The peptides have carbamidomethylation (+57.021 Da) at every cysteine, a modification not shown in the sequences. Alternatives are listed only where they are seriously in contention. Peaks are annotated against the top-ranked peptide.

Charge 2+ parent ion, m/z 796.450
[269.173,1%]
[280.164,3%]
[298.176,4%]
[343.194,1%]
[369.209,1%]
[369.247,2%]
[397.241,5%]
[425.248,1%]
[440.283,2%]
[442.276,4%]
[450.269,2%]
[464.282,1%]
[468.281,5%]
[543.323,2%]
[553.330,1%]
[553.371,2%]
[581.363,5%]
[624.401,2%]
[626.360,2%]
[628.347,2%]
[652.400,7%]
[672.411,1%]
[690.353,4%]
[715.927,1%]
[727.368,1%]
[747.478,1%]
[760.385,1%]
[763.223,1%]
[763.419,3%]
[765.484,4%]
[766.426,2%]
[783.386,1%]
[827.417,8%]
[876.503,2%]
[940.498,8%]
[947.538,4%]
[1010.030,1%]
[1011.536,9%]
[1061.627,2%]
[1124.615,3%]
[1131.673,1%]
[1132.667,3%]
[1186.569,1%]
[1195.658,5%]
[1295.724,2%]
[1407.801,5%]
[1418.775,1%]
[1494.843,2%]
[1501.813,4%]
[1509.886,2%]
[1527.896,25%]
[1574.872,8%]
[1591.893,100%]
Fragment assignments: 442.28 y4, 543.32 y5 +T, 690.35 y6 +M[+15.9949], 827.42 y7 +H, 940.50 y8 +L, 1011.54 y9 +A, 1124.62 y10 +L, 1195.66 y11 +A, 1407.80 y13 +LV, 1494.84 y14 +S, 298.18 b3 +PSL, 397.24 b4 +V, 468.28 b5 +A, 581.36 b6 +L, 652.40 b7 +A, 765.48 b8 +L, 425.25 y4-NH3, 626.36 y6-CH4SO, 763.42 y7-CH4SO, 876.50 y8-CH4SO, 947.54 y9-CH4SO, 280.16 b3-H2O, 450.27 b5-H2O, 747.48 b8-H2O, 369.25 a4, 440.28 a5, 553.37 a6, 624.40 a7, 1591.89 p, 369.21 int(TPGL)
Suggested sequence: PSLVALALHM[+15.9949]TPGLR
Posterior probability: 99%
Calculated mass: 1590.8916 Da
Matched intensity: 76%
Protein's organism: Mus musculus

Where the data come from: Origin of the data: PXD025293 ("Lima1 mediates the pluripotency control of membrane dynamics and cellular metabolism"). Derived from Mus musculus. Sample details: treatment: proximity-dependent biotinylation of Lima1 interactors; extract: anti-biotin antibody enrichment of biotinylated peptides. The digestion used trypsin. Measurements were performed with timsTOF Pro as the instrument. Charge deconvolution was applied to those fragments whose charge was readable.